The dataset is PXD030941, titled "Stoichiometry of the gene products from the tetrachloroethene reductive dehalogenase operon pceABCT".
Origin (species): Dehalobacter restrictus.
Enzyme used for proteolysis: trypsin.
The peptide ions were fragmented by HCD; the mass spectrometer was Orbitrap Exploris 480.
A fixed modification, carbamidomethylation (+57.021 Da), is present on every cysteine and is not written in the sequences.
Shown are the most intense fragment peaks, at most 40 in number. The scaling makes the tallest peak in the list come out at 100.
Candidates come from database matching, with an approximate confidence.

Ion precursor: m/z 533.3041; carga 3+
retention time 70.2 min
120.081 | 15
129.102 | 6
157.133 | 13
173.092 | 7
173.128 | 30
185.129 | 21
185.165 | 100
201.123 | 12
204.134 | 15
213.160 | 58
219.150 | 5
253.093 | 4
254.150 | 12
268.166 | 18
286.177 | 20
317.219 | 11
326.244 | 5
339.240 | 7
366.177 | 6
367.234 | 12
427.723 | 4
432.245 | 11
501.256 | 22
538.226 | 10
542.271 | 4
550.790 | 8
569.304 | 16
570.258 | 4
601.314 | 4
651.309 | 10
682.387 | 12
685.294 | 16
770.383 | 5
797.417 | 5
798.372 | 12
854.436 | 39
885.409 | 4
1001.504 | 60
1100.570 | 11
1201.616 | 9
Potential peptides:
1. IVLATVFGDIHDIGK 0.65
2. IVLATVFGDLHDIGK 0.30
Fragment annotation (top candidate):
204.13  y2
317.22  y3
432.25  y4
569.30  y5
682.39  y6
797.42  y7
854.44  y8
427.72  y8 2+
1001.50  y9
501.26  y9 2+
1100.57  y10
550.79  y10 2+
1201.62  y11
601.31  y11 2+
213.16  b2
326.24  b3
129.10  y1-H2O
542.27  y10-NH3 2+
185.17  a2
157.13  LA-CO internal
173.09  AT internal
173.13  TV-CO internal
185.13  LA internal
201.12  TV internal
253.09  HD internal
268.17  LAT-H2O internal
286.18  LAT internal
366.18  DIH internal
120.08  immonium F